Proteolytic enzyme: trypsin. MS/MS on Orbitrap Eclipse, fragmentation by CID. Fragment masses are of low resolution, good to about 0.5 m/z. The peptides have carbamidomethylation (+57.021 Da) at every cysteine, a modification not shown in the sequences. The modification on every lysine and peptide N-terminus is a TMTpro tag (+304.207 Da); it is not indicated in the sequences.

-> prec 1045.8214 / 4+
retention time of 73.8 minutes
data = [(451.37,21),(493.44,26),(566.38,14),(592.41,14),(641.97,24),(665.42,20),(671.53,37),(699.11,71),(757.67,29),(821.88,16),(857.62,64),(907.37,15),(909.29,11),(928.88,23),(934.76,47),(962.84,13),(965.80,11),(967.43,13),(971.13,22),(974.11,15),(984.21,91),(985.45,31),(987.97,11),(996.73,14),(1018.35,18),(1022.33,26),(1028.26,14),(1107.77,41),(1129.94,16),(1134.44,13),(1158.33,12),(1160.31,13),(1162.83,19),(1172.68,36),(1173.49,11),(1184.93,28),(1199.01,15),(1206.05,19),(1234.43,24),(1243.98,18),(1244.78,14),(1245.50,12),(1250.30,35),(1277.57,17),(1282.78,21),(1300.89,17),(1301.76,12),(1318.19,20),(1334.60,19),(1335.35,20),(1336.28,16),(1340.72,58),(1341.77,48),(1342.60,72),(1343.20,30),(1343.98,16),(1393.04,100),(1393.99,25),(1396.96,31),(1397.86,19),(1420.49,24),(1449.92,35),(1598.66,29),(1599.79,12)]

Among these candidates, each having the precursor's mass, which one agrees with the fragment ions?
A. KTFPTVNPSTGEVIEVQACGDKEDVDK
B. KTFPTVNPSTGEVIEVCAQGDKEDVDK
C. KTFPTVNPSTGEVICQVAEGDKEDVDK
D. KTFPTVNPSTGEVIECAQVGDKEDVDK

Answer: C
Matched b and y ions per candidate: 30 for A, 32 for B, 36 for C and 31 for D.

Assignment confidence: 0.99
Annotation:
m/z 451.37: y1
m/z 566.38: y2
m/z 665.42: y3
m/z 909.29: y5
m/z 671.53: y6^2
m/z 757.67: y8^2
m/z 857.62: y10^2
m/z 971.13: y12^2
m/z 1107.77: y14^2
m/z 1250.30: y17^2
m/z 1300.89: y18^2
m/z 1393.04: y20^2
m/z 1449.92: y21^2
m/z 1598.66: y24^2
m/z 493.44: b3^2
m/z 592.41: b5^2
m/z 1282.78: b6
m/z 641.97: b6^2
m/z 1396.96: b7
m/z 699.11: b7^2
m/z 934.76: b12^2
m/z 984.21: b13^2
m/z 1184.93: b16^2
m/z 1234.43: b17^2
m/z 1334.60: b19^2
m/z 1420.49: b21^2
m/z 1134.44: b23^3
m/z 1172.68: b24^3
m/z 1335.35: y19-H2O^2
m/z 1397.86: b7+i